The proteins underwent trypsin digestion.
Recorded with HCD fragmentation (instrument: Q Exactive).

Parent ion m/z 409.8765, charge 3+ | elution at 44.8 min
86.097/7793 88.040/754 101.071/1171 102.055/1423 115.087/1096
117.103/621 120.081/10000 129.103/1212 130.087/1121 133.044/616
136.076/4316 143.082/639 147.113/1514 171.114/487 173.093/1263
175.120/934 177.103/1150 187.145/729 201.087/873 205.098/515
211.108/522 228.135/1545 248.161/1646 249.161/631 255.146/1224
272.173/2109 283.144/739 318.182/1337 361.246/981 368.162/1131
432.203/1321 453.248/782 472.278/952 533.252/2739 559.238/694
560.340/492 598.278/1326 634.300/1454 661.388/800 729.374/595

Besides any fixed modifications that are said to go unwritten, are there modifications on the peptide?
Yes. To be listed: carbamidomethylation on C8.

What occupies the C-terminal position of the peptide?
It is arginine (R).

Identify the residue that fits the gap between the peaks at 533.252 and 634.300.
Gap 101.048: threonine (T), residue mass 101.048.

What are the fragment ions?
* 120.081 = Imm-F
* 86.097 = Imm-L/I
* 136.076 = Imm-Y
* 533.252 = y4
* 272.173 = y2
* 634.300 = y5
* 318.182 = b3
* 432.203 = y3
* 255.146 = y2-NH3
* 177.103 = int GF-CO
* 368.162 = int GFY
* 175.120 = y1
* 133.044 = Imm-C(cam)
* 729.374 = y6-H2O
* 205.098 = int GF
* 171.114 = b2

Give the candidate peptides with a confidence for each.
IGFYLTTC(cam)PR 0.99

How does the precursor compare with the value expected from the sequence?
With a calculated m/z of 409.8779, the error comes to -3.3 ppm.

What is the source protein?
Peroxidase 71 (PER71, Q43387, Arabidopsis thaliana), residues 37 to 46; the same sequence is also encoded elsewhere (other genes: 2).

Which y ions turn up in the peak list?
y1, y2, y3, y4 and y5.